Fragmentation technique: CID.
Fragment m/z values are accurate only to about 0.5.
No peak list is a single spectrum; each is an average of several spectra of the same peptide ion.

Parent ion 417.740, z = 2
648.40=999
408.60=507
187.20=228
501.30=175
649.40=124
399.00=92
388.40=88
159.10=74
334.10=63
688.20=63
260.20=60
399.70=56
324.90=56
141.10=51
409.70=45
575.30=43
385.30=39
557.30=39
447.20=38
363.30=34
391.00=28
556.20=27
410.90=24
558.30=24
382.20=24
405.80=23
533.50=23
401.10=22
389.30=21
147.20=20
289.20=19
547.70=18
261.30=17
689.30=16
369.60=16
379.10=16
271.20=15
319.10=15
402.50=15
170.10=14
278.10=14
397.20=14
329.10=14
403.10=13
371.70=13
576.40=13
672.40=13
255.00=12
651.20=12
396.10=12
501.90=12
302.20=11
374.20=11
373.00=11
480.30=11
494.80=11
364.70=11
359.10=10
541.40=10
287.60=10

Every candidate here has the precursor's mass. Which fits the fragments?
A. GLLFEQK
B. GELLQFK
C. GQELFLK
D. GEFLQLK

D
Count the b and y ions that match: 3 for A, 7 for B, 7 for C and 11 for D.

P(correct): 99%
Assignments:
- 648.40: y5
- 408.60: precursor-18^2
- 187.20: b2
- 501.30: y4
- 649.40: y5 13C
- 388.40: y3
- 159.10: a2
- 334.10: b3
- 260.20: y2
- 324.90: y5^2
- 575.30: b5
- 557.30: b5-18
- 447.20: b4
- 147.20: y1
- 576.40: b5 13C